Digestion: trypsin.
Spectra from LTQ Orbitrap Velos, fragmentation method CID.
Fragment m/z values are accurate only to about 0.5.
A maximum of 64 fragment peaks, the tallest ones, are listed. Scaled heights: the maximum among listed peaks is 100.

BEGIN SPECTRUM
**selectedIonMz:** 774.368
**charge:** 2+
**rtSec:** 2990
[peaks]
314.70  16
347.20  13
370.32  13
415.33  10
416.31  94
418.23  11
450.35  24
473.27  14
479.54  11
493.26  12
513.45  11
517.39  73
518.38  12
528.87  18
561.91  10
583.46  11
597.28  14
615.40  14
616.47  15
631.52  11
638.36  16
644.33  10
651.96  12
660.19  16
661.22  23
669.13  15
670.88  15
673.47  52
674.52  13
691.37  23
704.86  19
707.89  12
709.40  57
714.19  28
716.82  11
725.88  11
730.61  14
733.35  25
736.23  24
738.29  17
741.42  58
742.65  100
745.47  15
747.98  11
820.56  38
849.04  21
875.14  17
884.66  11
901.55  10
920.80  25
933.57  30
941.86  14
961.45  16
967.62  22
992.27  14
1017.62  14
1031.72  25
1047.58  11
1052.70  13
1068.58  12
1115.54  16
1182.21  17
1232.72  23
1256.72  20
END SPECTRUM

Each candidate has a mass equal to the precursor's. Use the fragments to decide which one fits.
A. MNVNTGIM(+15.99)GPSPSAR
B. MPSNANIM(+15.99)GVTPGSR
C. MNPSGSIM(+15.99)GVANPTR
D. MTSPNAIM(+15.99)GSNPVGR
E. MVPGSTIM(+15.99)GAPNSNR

Select B (MPSNANIM(+15.99)GVTPGSR). Matches (b and y ions) = 5 for A, 12 for B, 2 for C, 2 for D and 1 for E.

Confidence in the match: very high
Assigned peaks: y4 416.31, y5 517.39, y6 616.47, y7 673.47, y8 820.56, y9 933.57, y10 1047.58, y12 1232.72, b6 615.40, b6-H2O 597.28, b11-NH3 1115.54, a5 473.27, y5 M+1 518.38, y7 M+1 674.52